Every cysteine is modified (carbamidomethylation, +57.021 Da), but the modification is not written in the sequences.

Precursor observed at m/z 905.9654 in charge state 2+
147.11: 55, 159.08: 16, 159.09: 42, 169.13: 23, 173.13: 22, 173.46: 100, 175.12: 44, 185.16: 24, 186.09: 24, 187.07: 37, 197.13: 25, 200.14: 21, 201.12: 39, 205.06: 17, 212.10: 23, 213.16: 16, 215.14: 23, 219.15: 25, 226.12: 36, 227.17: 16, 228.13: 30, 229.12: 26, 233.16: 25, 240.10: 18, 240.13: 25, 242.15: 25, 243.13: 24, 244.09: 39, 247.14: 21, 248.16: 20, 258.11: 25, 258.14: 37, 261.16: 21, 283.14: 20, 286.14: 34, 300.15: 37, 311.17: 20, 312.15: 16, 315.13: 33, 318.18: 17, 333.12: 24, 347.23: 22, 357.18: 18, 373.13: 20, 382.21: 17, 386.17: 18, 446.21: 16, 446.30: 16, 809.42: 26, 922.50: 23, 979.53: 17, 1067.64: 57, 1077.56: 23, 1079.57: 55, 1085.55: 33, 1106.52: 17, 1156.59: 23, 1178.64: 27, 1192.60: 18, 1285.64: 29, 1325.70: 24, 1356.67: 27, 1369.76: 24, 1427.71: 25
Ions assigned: [(147.11, "y1"), (248.16, "y2"), (347.23, "y3"), (446.30, "y4"), (1079.57, "y10"), (1178.64, "y11"), (1325.70, "y12"), (187.07, "b2"), (244.09, "b3"), (373.13, "b4"), (159.08, "a2")]
Top candidate: GEGELFVTADQAFVVTK
How sure: 99%
Formula: C82H127N19O27
Calculated mass: 1809.9149 Da
Precursor error: +0.8 ppm
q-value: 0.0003
Order taken from the database: G1-E2, T8-F13
Likely co-fragmented peptide: ANEAAAEAYIAALEYSR/2 at m/z 906.94, with y1 175.12, b2 186.09, b3 315.13, b4 386.17, y7 809.42, y8 922.50, y9 1085.55, y10 1156.59, y11 1285.64, y12 1356.67, y13 1427.71

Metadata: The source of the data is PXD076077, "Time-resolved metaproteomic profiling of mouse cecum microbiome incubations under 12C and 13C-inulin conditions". Cecal microbial cells incubated anaerobically at 37 °C in 10-fold diluted Gifu medium with 4 g/l inulin or U-13C-inulin; proteins trypsin-digested; label-free DDA LC-MS/MS on Orbitrap Fusion. The proteins were cleaved with trypsin. The instrument in this experiment was Orbitrap Fusion; ions were fragmented by HCD.